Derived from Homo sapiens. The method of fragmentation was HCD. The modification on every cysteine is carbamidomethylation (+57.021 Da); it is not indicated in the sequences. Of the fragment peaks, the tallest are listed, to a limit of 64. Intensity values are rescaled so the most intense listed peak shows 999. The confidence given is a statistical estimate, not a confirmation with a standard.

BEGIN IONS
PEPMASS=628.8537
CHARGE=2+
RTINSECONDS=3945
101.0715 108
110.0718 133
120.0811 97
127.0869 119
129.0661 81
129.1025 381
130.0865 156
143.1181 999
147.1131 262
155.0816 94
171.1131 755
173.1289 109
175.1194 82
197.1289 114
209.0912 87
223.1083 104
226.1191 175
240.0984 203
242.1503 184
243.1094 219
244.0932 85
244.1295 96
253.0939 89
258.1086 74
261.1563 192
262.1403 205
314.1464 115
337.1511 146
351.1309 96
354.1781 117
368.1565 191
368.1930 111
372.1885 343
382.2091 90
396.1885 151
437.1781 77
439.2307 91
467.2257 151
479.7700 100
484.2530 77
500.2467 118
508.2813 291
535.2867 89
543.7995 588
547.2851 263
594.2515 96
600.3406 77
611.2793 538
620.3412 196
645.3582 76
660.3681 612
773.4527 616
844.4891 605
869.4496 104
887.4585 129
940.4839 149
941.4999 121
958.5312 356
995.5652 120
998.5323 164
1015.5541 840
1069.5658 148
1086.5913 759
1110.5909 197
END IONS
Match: GLAGNAILREDK [0.99]
Formula: C53H93N17O18
Precursor mass error: +3.5 ppm
Intensity explained: 70%
Fragment ions: 101.0715 internal AG-CO, 129.0661 internal AG, 129.1025 y1-H2O, 130.0865 y1-NH3, 143.1181 a2, 147.1131 y1, 171.1131 b2, 242.1503 b3, 243.1094 internal AGN, 244.1295 y2-H2O, 262.1403 y2, 314.1464 internal AGNA, 396.1885 b5-NH3, 467.2257 b6-NH3, 479.7700 y8^2, 484.2530 b6, 508.2813 y9^2, 535.2867 y10-NH3^2, 543.7995 y10^2, 547.2851 y4, 600.3406 y11^2, 620.3412 p-NH3^2, 660.3681 y5, 773.4527 y6, 844.4891 y7, 941.4999 y8-NH3, 958.5312 y8, 995.5652 b10, 998.5323 y9-NH3, 1015.5541 y9, 1069.5658 y10-NH3, 1086.5913 y10, 1110.5909 b11